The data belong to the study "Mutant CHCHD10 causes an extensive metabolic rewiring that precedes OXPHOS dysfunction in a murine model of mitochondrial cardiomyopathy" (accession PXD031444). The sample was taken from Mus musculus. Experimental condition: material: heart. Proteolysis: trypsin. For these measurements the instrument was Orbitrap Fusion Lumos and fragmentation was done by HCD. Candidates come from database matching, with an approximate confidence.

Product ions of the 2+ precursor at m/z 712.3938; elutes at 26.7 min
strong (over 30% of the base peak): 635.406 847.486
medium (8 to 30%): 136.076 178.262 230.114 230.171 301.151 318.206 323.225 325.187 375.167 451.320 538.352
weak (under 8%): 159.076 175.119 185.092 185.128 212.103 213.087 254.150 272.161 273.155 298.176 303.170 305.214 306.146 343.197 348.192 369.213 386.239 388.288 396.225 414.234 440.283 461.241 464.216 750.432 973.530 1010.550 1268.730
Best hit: LASAAYPDPSK[TMTpro]
Assignment confidence: 99%
Modifications: a TMTpro tag on K11
Molecular formula: C58[13C]7H103N13[15N]2O20
Theoretical neutral mass: 1422.7679 Da
Backbone bonds with an ion: 9 of 10
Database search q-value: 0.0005
Source protein: Tyrosine--tRNA ligase, cytoplasmic (Yars1, Q91WQ3)
Observed mass: 1422.773 Da
Ions assigned: immonium Y = 136.076; internal AS = 159.076; internal PS = 185.092; b2 = 185.128; internal ASA-H2O = 212.103; internal PD = 213.087; internal ASA = 230.114; b3-H2O = 254.150; b3 = 272.161; internal ASAA = 301.151; cleaved tag = 305.214; internal AAY = 306.146; b4-H2O = 325.187; b4 = 343.197; a5 = 386.239; b5-H2O = 396.225; b5 = 414.234; y1 = 451.320; y2 = 538.352; y3 = 635.406; y4 = 750.432; y5 = 847.486; y6 = 1010.550